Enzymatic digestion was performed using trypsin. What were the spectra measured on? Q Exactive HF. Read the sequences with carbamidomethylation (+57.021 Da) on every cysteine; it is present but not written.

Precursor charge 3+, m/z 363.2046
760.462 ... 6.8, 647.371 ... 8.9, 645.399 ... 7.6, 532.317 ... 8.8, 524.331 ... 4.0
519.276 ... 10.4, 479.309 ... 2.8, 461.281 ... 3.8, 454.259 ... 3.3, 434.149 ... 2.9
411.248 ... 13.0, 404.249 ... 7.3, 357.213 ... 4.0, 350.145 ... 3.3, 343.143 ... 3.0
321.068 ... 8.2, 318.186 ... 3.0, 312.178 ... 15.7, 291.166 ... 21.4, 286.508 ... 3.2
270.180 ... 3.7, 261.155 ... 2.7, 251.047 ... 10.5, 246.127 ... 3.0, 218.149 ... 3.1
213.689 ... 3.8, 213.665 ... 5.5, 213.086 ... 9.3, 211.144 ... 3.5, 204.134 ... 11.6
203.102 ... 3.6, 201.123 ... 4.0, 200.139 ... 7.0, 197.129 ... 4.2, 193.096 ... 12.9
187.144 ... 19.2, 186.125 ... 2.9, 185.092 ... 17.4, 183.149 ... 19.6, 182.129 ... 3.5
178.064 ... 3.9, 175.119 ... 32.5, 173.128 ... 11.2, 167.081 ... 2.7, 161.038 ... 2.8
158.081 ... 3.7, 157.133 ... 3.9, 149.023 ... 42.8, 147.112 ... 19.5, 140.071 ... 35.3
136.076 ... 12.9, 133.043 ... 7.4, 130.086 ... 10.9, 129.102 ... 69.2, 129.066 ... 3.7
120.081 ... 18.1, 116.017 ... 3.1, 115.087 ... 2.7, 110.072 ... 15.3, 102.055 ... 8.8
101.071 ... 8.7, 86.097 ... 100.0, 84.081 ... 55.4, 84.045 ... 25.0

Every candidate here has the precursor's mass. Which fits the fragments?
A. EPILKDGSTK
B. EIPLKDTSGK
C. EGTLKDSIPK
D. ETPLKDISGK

ETPLKDISGK (D). Tally of matched b and y ions: 1 for A, 3 for B, 1 for C and 7 for D.

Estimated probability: 0.99
Peaks accounted for: 147.112 [y1], 204.134 [y2], 291.166 [y3], 404.249 [y4], 519.276 [y5], 647.371 [y6], 760.462 [y7], 286.508 [y8³⁺], 129.102 [y1-H2O], 130.086 [y1-NH3], 186.125 [y2-H2O], 213.086 [b2-H2O], 102.055 [a1], 203.102 [a2], 357.213 [int. LKD], 84.045 [imm(E-H2O)], 84.081 [imm(K-NH3)], 86.097 [imm(L/I)]